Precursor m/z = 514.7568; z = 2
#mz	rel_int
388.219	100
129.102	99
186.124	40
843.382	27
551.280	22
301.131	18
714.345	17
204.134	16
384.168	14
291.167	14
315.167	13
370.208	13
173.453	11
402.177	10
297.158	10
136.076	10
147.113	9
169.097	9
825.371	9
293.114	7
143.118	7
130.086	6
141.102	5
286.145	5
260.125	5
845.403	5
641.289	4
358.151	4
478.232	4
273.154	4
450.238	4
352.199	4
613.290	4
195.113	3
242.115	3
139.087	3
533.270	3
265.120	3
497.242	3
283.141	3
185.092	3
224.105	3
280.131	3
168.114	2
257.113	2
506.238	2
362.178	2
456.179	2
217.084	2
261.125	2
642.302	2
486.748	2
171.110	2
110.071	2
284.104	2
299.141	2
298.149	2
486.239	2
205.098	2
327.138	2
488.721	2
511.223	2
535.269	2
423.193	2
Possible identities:
1. GKEYYPSGK: 99%
Formula: C47H69N11O15
Theoretical neutral mass: 1027.4975 Da
Mass error: +1.5 ppm
Cleavages seen: 8 of 8
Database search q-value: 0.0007
Source protein: MORN repeat protein (HMPREF0397_0588, D5RBK3)
Protein positions: 77-85
Organism: Fusobacterium nucleatum
Observed mass: 1027.499 Da
Matched peaks:
147.113,y1
204.134,y2
291.167,y3
388.219,y4
551.280,y5
714.345,y6
843.382,y7
486.239,y8²⁺
186.124,b2
315.167,b3
478.232,b4
641.289,b5
825.371,b7
129.102,y1-H2O
130.086,y1-NH3
273.154,y3-H2O
370.208,y4-H2O
533.270,y5-H2O
168.114,b2-H2O
169.097,b2-NH3
297.158,b3-H2O
506.238,precursor-NH3²⁺
185.092,int(PS)
224.105,int(PSG-H2O)
242.115,int(PSG)
261.125,int(YP)
265.120,int(EY-CO)
293.114,int(EY)
456.179,int(EYY)
136.076,immonium Y

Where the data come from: The sample was obtained from Fusobacterium nucleatum subsp. nucleatum ATCC 23726. Sample details: strain: ATCC 23726. Enzyme used for proteolysis: trypsin. Tandem mass spectra were obtained on Orbitrap Fusion by means of HCD fragmentation.